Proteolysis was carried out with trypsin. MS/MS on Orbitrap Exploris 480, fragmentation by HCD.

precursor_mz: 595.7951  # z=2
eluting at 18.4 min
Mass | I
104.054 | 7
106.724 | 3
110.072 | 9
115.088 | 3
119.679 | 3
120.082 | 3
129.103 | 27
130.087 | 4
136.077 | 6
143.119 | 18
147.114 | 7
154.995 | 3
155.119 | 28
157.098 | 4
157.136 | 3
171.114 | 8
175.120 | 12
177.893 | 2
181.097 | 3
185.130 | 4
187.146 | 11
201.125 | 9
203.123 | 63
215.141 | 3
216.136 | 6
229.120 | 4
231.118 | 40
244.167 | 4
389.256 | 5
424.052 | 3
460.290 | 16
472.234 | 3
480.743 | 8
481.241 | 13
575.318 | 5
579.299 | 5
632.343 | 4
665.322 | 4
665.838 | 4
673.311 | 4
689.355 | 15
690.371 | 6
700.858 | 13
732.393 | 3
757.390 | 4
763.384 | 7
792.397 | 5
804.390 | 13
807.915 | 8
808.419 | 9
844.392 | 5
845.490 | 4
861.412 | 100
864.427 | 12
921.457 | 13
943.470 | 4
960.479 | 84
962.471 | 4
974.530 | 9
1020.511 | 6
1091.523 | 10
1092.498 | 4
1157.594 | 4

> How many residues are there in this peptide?
Its length is 11 residues.

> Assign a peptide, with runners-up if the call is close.
VMVGDNDATLR 0.90

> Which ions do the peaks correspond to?
104.054 [imm. M] | 129.103 [internal VG-CO] | 157.098 [internal VG] | 175.120 [y1] | 187.146 [internal TL-CO] | 203.123 [a2] | 215.141 [internal TL] | 231.118 [b2] | 389.256 [y3] | 460.290 [y4] | 472.234 [y9-NH3++] | 480.743 [y9++] | 575.318 [y5] | 689.355 [y6] | 804.390 [y7] | 844.392 [y8-NH3] | 861.412 [y8] | 960.479 [y9] | 1091.523 [y10]

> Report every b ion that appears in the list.
b2.

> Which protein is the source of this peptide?
LysR family transcriptional regulator (C3Y92_19590, A0A4P6HT28, Solidesulfovibrio carbinolicus), residues 219 to 229.